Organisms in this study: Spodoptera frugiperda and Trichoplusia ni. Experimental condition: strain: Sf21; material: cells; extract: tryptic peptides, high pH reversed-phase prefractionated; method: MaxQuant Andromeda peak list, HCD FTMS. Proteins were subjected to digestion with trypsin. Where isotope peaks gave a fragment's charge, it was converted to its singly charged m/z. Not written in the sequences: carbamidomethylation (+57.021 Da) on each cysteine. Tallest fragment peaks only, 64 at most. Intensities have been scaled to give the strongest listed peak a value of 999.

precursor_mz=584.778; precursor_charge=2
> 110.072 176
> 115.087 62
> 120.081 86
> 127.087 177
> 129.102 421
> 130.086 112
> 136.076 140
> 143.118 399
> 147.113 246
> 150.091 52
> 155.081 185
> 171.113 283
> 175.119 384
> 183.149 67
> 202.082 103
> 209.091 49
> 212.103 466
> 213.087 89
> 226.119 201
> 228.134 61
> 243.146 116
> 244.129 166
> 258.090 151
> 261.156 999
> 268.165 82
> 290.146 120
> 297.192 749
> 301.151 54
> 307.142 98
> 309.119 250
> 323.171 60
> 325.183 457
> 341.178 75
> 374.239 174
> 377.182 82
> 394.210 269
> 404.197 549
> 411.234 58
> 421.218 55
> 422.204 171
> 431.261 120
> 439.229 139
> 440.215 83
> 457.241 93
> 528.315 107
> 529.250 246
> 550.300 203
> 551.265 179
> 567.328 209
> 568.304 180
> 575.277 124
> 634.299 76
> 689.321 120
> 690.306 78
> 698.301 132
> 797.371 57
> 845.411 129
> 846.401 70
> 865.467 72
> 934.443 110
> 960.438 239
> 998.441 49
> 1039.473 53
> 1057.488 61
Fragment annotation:
- y1, 147.11
- y2, 307.14
- y3, 404.20
- y4, 551.27
- y5, 698.30
- y6, 797.37
- y8, 998.44
- b2, 171.11
- y1-H2O, 129.10
- y1-NH3, 130.09
- y5-CH4SO, 634.30
- y8-CH4SO, 934.44
- a2, 143.12
- imm F, 120.08
Hits:
1. VASNVM[Oxidation]FPCK (confident)
Modified residues: oxidation on M6
Calculated monoisotopic mass: 1167.5417 Da
Explained intensity: 24%
Bonds covered: 7 of 9
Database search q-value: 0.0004
Order taken from the database: V1-A2, S3-N4